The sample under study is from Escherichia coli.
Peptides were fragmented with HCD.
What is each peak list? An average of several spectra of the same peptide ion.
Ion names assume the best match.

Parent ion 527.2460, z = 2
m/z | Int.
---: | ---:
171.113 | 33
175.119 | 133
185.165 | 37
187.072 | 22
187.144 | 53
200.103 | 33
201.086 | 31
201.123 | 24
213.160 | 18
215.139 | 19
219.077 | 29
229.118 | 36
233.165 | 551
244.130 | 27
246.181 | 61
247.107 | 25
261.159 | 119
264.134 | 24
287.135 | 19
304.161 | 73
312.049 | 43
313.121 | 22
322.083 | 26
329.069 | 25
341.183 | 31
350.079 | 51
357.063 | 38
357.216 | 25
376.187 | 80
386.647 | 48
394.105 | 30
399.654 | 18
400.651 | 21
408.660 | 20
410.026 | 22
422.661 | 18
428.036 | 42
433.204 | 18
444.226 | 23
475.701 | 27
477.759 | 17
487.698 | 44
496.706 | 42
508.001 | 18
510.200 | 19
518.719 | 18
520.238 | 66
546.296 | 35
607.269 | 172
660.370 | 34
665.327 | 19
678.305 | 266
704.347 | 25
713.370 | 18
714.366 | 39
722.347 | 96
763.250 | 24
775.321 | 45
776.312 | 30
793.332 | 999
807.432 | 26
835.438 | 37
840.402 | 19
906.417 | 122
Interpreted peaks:
- y1 +R, 175.119
- y2 +E, 304.161
- y3 +E, 433.204
- y4 +S, 520.238
- y5 +S, 607.269
- y6 +A, 678.305
- y7 +D, 793.332
- y8 +L, 906.417
- b2 +FL, 261.159
- b3 +D, 376.187
- y2-NH3, 287.135
- y7-H2O, 775.321
- y7-NH3, 776.312
- a2, 233.165
- int(DA), 187.072
- int(LD-CO), 201.123
- int(LD), 229.118
Match: FLDASSEER 99%
Modified residues: none
Formula: C44H68N12O18
Monoisotopic mass: 1052.4775 Da
Source protein: Cytidylate kinase (cmk, P0A6I0)
Protein positions: 146-154
Organism: Escherichia coli
Residues the ladder does not order: none